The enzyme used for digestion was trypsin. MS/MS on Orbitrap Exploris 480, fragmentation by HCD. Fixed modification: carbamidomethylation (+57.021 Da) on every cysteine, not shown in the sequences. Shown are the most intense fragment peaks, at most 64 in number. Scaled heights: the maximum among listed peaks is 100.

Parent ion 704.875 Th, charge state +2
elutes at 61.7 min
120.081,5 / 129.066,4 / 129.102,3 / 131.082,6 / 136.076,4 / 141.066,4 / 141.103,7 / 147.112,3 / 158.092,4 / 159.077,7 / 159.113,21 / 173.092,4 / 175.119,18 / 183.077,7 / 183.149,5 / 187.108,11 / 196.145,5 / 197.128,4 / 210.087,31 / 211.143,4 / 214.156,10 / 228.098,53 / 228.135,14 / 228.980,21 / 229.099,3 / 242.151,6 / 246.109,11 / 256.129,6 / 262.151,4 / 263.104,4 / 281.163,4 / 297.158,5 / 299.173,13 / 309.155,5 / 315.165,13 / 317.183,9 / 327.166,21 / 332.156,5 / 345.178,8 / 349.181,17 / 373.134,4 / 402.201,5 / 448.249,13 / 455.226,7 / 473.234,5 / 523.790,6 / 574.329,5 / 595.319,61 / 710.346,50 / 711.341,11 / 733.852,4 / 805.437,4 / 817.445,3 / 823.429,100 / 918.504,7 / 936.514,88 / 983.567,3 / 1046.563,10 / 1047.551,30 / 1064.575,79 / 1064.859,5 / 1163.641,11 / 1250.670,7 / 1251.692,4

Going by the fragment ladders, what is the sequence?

The precursor m/z of 704.875 at charge 2+ translates to a neutral mass of 1407.735 Da.

Series: y; read from: C-terminus; start: water plus a proton (19.018):
y1 175.119: +156.101 = R
y2 262.151: +87.032 = S
y3 349.181: +87.030 = S
y4 448.249: +99.068 = V
y5 595.319: +147.070 = F
y6 710.346: +115.027 = D
y7 823.429: +113.083 = L/I
y8 936.514: +113.085 = L/I
y9 1064.575: +128.061 = Q
y10 1163.641: +99.066 = V
y11 1250.670: +87.029 = S
Remainder from the last y ion to MH+: 158.07 = a gap that could be A + S, or G + T

b series | from N-terminus | start H+ (1.007):
b2 159.077: +158.070 = a gap that could be A + S, or G + T
b3 246.109: +87.032 = S
b4 345.178: +99.069 = V
b5 473.234: +128.056 = Q

Sequence with mass gaps: (158.070 Da)SVQLLDFVSSR. Read L as L or I.

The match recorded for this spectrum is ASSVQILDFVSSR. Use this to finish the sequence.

158.070: AS, 158.069 by calculation
Whole peptide: calculated 1407.736 Da, measured 1407.735.

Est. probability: 99%
Marked peaks:
| m/z | ion |
|---|---|
| 120.081 | Imm-F |
| 131.082 | a2 |
| 141.066 | b2-H2O |
| 158.092 | y1-NH3 |
| 159.077 | b2 |
| 159.113 | internal SV-CO |
| 175.119 | y1 |
| 187.108 | internal SV |
| 214.156 | internal QI-CO |
| 228.098 | b3-H2O |
| 228.135 | internal VQ |
| 242.151 | internal QI |
| 246.109 | b3 |
| 262.151 | y2 |
| 263.104 | internal DF |
| 297.158 | internal SVQ-H2O |
| 315.165 | internal SVQ |
| 317.183 | a4 |
| 327.166 | b4-H2O |
| 332.156 | y3-NH3 |
| 345.178 | b4 |
| 349.181 | y3 |
| 402.201 | internal SSVQ |
| 448.249 | y4 |
| 455.226 | b5-H2O |
| 473.234 | b5 |
| 523.790 | y9-H2O(2+) |
| 595.319 | y5 |
| 710.346 | y6 |
| 823.429 | y7 |
| 918.504 | y8-H2O |
| 936.514 | y8 |
| 1046.563 | y9-H2O |
| 1047.551 | y9-NH3 |
| 1064.575 | y9 |
| 1163.641 | y10 |
| 1250.670 | y11 |